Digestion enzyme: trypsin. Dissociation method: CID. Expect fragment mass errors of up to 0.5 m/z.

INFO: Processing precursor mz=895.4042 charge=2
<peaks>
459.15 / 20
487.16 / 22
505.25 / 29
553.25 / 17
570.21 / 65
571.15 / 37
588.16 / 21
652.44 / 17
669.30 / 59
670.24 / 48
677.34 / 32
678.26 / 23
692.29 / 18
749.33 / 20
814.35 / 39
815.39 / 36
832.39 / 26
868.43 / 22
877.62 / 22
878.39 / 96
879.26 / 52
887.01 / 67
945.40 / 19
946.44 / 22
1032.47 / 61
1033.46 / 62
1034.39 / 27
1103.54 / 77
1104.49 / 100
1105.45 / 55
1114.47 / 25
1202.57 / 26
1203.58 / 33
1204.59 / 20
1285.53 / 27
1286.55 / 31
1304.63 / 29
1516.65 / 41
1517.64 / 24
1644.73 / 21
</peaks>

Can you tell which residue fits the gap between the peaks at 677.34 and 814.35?
A gap of 137.01 fits histidine (H), residue mass 137.06.

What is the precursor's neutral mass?
1788.794 Da, the result of (m/z minus 1.00728) times 2.

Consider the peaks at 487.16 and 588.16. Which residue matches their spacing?
Difference 101.00, in line with threonine (T) (residue mass 101.05).

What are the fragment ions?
{"1103.54": "y10", "570.21": "b5-H2O", "1032.47": "y9", "669.30": "b6-H2O", "814.35": "y7", "677.34": "y6", "1286.55": "y12-NH3", "505.25": "y4", "1285.53": "b12", "1202.57": "y11", "487.16": "b4", "588.16": "b5", "459.15": "a4", "945.40": "y8", "652.44": "y12(2+)"}

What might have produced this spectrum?
[-17.0265]-QNNFTVASMHGDMVQK (confidence 0.99)

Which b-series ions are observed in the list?
b4, b5 and b12.

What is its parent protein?
RNA helicase (CHLRE_03g199647v5, A0A2K3DZM1), residues 287 to 302.

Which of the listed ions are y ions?
y4, y6, y7, y8, y9, y10, y11 and y12.